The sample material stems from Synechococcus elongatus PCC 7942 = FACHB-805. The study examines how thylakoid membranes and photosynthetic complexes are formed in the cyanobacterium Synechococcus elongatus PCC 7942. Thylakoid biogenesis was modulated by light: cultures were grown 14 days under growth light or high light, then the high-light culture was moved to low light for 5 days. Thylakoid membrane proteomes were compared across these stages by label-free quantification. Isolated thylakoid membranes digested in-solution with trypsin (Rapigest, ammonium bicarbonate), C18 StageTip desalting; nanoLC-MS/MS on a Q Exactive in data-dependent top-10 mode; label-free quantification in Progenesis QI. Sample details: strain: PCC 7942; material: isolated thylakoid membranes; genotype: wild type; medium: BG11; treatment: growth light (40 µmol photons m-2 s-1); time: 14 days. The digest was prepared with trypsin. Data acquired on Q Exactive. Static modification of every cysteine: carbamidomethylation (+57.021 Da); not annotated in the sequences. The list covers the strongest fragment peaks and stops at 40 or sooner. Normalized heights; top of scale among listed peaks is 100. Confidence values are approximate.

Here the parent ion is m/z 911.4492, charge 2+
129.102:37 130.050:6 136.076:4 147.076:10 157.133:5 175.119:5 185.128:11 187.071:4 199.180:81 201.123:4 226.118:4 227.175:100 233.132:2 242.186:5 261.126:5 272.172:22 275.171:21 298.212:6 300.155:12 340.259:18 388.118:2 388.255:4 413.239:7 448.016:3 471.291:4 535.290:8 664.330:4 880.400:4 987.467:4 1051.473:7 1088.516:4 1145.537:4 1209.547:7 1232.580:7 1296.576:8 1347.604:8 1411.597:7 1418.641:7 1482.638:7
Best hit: ILLADSGTGNSEEM[Oxidation]LKQ (very strong)
Modifications: oxidation on M14
Elemental formula: C75H128N20O30S
Explained intensity: 83%
Bonds covered: 12 of 16
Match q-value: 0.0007
Neutral mass: 1820.884 Da
Specificity: one end was not made by the enzyme
Annotation:
130.05 y1-17
147.08 y1
157.13 internal-LA-28
185.13 internal-LA
187.07 internal-AD
199.18 a2
227.18 b2
233.13 internal-M[Oxidation]L-28
242.19 internal-LK
261.13 internal-M[Oxidation]L
275.17 y2
298.21 internal-LLA
300.16 internal-LAD
340.26 b3
388.26 y3
413.24 internal-LLAD
471.29 y4-64
535.29 y4
664.33 y5
880.40 y7
987.47 y9-64
1051.47 y9
1088.52 y10-64
1145.54 y11-64
1209.55 y11
1232.58 y12-64
1296.58 y12
1347.60 y13-64
1411.60 y13
1418.64 y14-64
1482.64 y14